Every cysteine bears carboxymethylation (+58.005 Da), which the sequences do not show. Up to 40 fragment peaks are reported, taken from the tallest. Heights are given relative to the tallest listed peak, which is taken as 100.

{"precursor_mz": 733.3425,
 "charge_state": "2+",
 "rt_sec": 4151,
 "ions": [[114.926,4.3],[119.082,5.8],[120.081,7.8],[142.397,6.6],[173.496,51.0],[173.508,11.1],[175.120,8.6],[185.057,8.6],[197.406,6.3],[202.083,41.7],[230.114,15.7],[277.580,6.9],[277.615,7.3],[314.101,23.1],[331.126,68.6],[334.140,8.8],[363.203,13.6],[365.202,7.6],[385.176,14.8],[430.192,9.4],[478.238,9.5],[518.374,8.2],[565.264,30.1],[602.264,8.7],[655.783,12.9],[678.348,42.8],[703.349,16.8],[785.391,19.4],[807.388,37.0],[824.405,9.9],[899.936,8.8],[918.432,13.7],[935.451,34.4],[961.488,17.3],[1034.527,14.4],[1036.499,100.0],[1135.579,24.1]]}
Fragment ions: {"1036.499": "y9", "331.126": "b3", "678.348": "y6", "202.083": "b2", "807.388": "y7", "935.451": "y8", "565.264": "y5", "1135.579": "y10", "314.101": "b3-NH3", "230.114": "internal TQ", "918.432": "y8-NH3", "363.203": "y3", "478.238": "y4", "430.192": "b4", "185.057": "b2-NH3", "175.120": "y1"}
Call: SNEVTQEISDSTR 0.99
Modifications: none
Chemical formula: C57H96N18O27
Monoisotopic mass: 1464.6692 Da
Precursor error: +0.8 ppm
Bonds covered: 10 of 12
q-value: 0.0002
Source protein: Mitogen-activated protein kinase kinase kinase kinase 3 (MAP4K3, Q8IVH8)
Residues: 845-857
Protein's organism: Homo sapiens
Measured neutral mass: 1464.670 Da
Residues the ladder does not order: S1-N2, S11-T12

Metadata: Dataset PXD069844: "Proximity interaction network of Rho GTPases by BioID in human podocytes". Species sampled: Homo sapiens. BioID proximity labelling in immortalized human podocytes with BirA-tagged RhoA, Rac1 and Cdc42 baits. Baits cover wild-type, nucleotide-free and constitutively active forms to map interactors of each nucleotide state. Sample conditions: material: immortalized podocytes, streptavidin pulldown; treatment: BioID bait Rac1; genotype: wild type. Proteins were cut into peptides with trypsin. Spectra from Orbitrap Fusion.